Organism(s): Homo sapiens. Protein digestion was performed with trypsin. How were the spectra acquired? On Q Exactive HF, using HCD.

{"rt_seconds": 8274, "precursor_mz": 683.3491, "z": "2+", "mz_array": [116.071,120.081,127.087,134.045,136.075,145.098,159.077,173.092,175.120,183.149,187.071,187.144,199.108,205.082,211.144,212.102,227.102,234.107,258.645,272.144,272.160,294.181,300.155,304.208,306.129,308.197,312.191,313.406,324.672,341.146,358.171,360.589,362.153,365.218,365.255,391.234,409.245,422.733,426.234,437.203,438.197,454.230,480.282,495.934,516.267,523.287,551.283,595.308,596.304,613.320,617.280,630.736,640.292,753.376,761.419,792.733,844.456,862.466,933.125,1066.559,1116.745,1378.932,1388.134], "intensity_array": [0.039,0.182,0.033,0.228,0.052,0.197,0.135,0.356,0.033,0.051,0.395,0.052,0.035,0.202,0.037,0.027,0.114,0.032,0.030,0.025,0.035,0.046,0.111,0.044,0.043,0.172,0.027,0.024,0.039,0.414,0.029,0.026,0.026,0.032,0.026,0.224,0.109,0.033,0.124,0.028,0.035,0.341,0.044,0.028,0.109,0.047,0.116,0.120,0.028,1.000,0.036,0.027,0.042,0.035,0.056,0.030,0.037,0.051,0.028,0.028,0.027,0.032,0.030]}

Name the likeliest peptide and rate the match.
- DAIPENLPPLTAD, 99%

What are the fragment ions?
134.045 is y(1), 145.098 is TA-CO internal, 159.077 is a(2), 173.092 is TA internal, 183.149 is IP-CO internal, 187.071 is b(2), 199.108 is PE-CO internal, 205.082 is y(2), 211.144 is IP internal, 227.102 is PE internal, 272.160 is a(3), 294.181 is PLT-H2O internal, 300.155 is b(3), 306.129 is y(3), 308.197 is LPP internal, 312.191 is PLT internal, 341.146 is PEN internal, 409.245 is PPLT internal, 454.230 is IPEN internal, 480.282 is PPLTA internal, 516.267 is y(5), 551.283 is PENLP internal, 595.308 is y(6)-H2O, 613.320 is y(6), 640.292 is b(6), 753.376 is b(7)

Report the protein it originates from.
Albumin (ALB, P02769, Bos taurus), residues 319 to 331.